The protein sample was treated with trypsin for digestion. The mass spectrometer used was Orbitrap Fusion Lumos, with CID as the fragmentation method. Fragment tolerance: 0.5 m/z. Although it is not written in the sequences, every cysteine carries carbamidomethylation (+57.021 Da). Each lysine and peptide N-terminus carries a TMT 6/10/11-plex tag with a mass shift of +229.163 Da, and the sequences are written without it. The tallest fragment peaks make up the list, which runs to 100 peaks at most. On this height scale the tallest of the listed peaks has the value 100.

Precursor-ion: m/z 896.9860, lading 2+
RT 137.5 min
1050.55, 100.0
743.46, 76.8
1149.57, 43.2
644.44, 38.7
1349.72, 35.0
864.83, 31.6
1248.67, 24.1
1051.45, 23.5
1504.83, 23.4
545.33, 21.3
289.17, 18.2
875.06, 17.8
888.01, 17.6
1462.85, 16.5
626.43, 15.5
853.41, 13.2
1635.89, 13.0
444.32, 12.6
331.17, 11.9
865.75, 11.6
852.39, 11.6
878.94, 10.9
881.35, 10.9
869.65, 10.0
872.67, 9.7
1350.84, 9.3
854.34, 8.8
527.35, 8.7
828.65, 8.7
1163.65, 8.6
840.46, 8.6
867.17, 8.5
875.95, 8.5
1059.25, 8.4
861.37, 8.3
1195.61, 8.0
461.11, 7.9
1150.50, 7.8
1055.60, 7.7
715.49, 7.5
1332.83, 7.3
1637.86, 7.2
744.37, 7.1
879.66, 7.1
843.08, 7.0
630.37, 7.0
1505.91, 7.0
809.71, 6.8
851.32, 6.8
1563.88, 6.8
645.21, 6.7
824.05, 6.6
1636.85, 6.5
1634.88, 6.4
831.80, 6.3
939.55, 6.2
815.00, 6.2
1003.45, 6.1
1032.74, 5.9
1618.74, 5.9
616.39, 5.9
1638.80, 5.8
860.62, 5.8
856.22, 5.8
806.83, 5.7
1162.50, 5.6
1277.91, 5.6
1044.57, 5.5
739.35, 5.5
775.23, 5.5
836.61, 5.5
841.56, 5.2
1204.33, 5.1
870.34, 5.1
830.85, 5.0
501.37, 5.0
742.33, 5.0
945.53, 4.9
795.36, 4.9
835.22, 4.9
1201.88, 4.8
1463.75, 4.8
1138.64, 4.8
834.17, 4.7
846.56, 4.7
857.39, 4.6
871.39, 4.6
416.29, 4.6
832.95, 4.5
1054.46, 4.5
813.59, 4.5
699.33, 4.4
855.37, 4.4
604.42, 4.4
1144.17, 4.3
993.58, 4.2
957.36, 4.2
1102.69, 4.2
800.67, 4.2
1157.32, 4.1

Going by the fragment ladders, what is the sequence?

Converting the precursor at m/z 896.9860 (2+) to neutral mass gives 1791.957 Da.

y ions in order from the C-terminus, measured from water plus a proton (19.018):
y? 289.17: +270.15 = a gap that fits N + R (order open)
y? 461.11: +171.94 = a gap that fits A + T, or D + G (order open)
y? 854.34: +393.23 = a gap of unknown composition
y? 1050.55: +196.21 = a gap that fits P + V (order open)
y? 1149.57: +99.02 = V
y? 1248.67: +99.10 = V
y? 1349.72: +101.05 = T
y? 1462.85: +113.13 = L/I
From: last y ion; to: whole peptide (MH+); difference: 330.11 = T with the terminal +229.16

Series: b; read from: N-terminus; start: a proton (1.007):
b1 331.17: +330.16 = T with the terminal +229.16
b2 444.32: +113.15 = L/I
b3 545.33: +101.01 = T
b4 644.44: +99.11 = V
b5 743.46: +99.02 = V
b6 840.46: +97.00 = P
b7 939.55: +99.09 = V
b8 1102.69: +163.14 = Y
b10 1332.83: +230.14 = a gap that fits D + D, or E + T, or M + V (order open)
b12 1504.83: +172.00 = a gap that fits A + T, or D + G (order open)
b? 1618.74: +113.91 = maybe N, or G + G
Beyond the last b ion, up to the whole peptide (MH+, less water): 156.21 = R

Sequence with mass gaps: TLTVVPVY<230.14><172.00><113.91>R. L stands for leucine or isoleucine, which have the same mass.

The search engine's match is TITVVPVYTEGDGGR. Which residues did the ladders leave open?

Gap 230.14 -> TE (230.090)
Gap 172.00 -> GD (172.048)
Gap 113.91 -> GG (114.043)
The peptide's calculated mass is 1791.957 Da.

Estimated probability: 0.99
Ions assigned: y3 at 289.17; y5 at 461.11; y8 at 854.34; y10 at 1050.55; y11 at 1149.57; y12 at 1248.67; y13 at 1349.72; y14 at 1462.85; b1 at 331.17; b2 at 444.32; b3 at 545.33; b4 at 644.44; b5 at 743.46; b6 at 840.46; b7 at 939.55; b8 at 1102.69; b10 at 1332.83; b12 at 1504.83; b14 at 1618.74; b3-H2O at 527.35; b4-H2O at 626.43; a2 at 416.29; a4 at 616.39; a5 at 715.49; prec-H2O^2 at 888.01; b5 isotope at 744.37; b6 isotope at 841.56; y8 isotope at 855.37; y10 isotope at 1051.45; y11 isotope at 1150.50; y13 isotope at 1350.84; y14 isotope at 1463.75; b12 isotope at 1505.91